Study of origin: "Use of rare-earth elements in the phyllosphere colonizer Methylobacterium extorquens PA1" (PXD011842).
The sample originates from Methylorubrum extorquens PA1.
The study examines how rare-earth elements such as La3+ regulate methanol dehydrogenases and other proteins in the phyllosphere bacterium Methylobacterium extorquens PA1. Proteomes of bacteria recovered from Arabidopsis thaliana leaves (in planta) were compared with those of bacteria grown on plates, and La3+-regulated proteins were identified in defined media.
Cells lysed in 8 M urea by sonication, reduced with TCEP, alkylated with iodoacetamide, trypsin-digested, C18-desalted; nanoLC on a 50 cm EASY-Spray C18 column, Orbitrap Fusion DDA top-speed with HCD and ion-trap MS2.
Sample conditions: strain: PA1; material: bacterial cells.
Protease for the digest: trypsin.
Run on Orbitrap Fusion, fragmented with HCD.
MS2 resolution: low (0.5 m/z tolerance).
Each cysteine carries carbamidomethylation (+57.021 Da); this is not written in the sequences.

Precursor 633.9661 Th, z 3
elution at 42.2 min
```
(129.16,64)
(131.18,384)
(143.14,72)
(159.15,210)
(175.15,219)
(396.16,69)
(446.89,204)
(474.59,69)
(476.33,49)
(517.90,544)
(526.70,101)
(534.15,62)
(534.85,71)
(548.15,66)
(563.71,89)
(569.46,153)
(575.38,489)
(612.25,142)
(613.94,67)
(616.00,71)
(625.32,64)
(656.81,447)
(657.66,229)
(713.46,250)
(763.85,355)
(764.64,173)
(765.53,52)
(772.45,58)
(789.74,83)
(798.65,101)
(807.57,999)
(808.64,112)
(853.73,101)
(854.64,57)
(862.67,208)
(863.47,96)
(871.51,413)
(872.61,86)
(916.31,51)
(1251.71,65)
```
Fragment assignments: [(807.57, "y14²⁺"), (517.90, "y9²⁺"), (575.38, "y10²⁺"), (656.81, "y11²⁺"), (871.51, "y15²⁺"), (131.18, "a2"), (763.85, "y13²⁺"), (713.46, "y12²⁺"), (175.15, "y1"), (159.15, "b2"), (798.65, "y14-H2O²⁺"), (534.15, "y4")]
Sequence: SAQSTLYDGRTGEPFDR
Confidence in the match: confident
PTMs: none
Calculated mass: 1898.8759 Da
Precursor mass error: +0.3 ppm
Explained intensity: 62%
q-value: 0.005
Species: Methylorubrum extorquens
Precursor neutral mass: 1898.876 Da
Residues the ladder does not order: S1-A2, G9-E13, P14-D16